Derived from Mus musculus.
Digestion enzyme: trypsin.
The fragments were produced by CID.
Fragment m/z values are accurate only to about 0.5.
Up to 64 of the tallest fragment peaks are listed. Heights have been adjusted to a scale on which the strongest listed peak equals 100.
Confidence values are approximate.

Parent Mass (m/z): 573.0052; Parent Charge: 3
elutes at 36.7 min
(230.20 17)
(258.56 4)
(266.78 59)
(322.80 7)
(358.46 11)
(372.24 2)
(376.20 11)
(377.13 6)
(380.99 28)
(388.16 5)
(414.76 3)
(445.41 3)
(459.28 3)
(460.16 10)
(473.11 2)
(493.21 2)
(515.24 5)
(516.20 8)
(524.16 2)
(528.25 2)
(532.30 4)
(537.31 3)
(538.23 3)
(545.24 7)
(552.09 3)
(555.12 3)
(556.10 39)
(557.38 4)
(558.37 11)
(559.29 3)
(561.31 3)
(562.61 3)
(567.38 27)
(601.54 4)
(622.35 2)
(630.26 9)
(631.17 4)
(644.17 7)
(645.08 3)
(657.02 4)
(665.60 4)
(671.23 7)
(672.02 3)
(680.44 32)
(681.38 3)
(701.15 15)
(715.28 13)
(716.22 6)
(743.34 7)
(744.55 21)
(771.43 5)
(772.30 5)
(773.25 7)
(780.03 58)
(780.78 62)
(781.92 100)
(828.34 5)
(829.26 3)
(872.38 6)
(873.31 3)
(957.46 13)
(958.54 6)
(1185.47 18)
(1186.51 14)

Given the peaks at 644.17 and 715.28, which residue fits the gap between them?
gap=71.11; residue=alanine (A); residue mass=71.04

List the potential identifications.
[TMT6plex]-SAQQALELDRK[TMT6plex]
Match probability: 0.99

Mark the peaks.
266.78 (y(2)^2); 358.46 (b(5)^2 or y(7)^3); 376.20 (y(1)); 380.99 (y(4)^2); 388.16 (b(2)); 414.76 (b(6)^2); 445.41 (y(5)^2); 515.24 (y(2)-17); 516.20 (b(3)); 532.30 (y(2)); 537.31 (y(7)^2); 630.26 (y(3)-17); 631.17 (y(3)-17 iso1); 644.17 (b(4)); 645.08 (b(4) iso1); 671.23 (b(10)^2); 701.15 (y(10)^2); 715.28 (b(5)); 716.22 (b(5) iso1); 743.34 (y(4)-17); 828.34 (b(6)); 829.26 (b(6) iso1); 872.38 (y(5)-17); 873.31 (y(5)-17 iso1); 957.46 (b(7)); 958.54 (b(7) iso1); 1185.47 (b(9)); 1186.51 (b(9) iso1)

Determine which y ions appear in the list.
y1, y2, y4, y5, y7 and y10.

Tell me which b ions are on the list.
b2, b3, b4, b5, b6, b7, b9 and b10.

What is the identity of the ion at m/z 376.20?
m/z 376.20, ion y(1), the last residue (K), charge 1+.

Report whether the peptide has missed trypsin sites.
Cleavage was missed after R10, for a total of 1.